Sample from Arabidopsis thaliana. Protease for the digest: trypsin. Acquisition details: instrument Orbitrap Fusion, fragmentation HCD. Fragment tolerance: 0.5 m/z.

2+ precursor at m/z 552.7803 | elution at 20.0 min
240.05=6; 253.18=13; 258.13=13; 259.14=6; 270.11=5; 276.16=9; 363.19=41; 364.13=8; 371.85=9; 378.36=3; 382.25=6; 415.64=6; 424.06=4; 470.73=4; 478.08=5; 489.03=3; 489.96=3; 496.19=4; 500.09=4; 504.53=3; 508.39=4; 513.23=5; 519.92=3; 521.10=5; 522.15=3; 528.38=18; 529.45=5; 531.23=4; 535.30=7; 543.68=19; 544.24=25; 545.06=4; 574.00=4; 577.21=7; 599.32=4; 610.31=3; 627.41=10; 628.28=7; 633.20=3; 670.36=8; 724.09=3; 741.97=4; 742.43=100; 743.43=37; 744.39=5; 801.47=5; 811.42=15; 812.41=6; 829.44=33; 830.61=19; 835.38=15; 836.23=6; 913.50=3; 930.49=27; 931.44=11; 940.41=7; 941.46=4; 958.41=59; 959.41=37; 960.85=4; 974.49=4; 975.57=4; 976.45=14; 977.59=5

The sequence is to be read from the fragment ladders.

The uncharged mass of the precursor at m/z 552.7803 (2+) is 1103.546 Da.

Reading from the C-terminal end, the y series starts at water plus a proton (19.018):
y2 276.16: +257.14 = perhaps A + W, or E + K/Q, or R + T (order unknown)
y3 363.19: +87.03 = S
y5 577.21: +214.02 = perhaps D + V, or L/I + T (order unknown)
y7 835.38: +258.17 = maybe E + E
End of the y ladder to MH+: 269.17 = perhaps L/I + R (order unknown)

The b ions, taken from the N-terminus, build up from a proton (1.007):
b2 270.11: +269.10 = perhaps L/I + R (order unknown)
b4 528.38: +258.27 = maybe E + E
b5 627.41: +99.03 = V
b6 742.43: +115.02 = D
b7 829.44: +87.01 = S
b8 958.41: +128.97 = E
What is left from the last b ion to MH+ less water: 128.13 = K/Q

Combined: <269.10><258.27>VDSE(K/Q). These steps give only the mass of each gap.

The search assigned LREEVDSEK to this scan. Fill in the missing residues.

- LR: calculated 269.185, observed 269.10
- EE: calculated 258.085, observed 258.27
Whole peptide: calculated 1103.546 Da, measured 1103.546.

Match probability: 0.99
Fragment assignments:
- 276.16: y2
- 363.19: y3
- 577.21: y5
- 835.38: y7
- 270.11: b2
- 528.38: b4
- 627.41: b5
- 742.43: b6
- 371.85: b6^2+
- 829.44: b7
- 958.41: b8
- 258.13: y2-18
- 974.49: y8-17
- 253.18: b2-17
- 382.25: b3-17
- 610.31: b5-17
- 811.42: b7-18
- 940.41: b8-18
- 599.32: a5
- 801.47: a7
- 930.49: a8
- 543.68: precursor-18^2+
- 364.13: y3 M+1
- 529.45: b4 M+1
- 743.43: b6 M+1
- 830.61: b7 M+1
- 836.23: y7 M+1
- 959.41: b8 M+1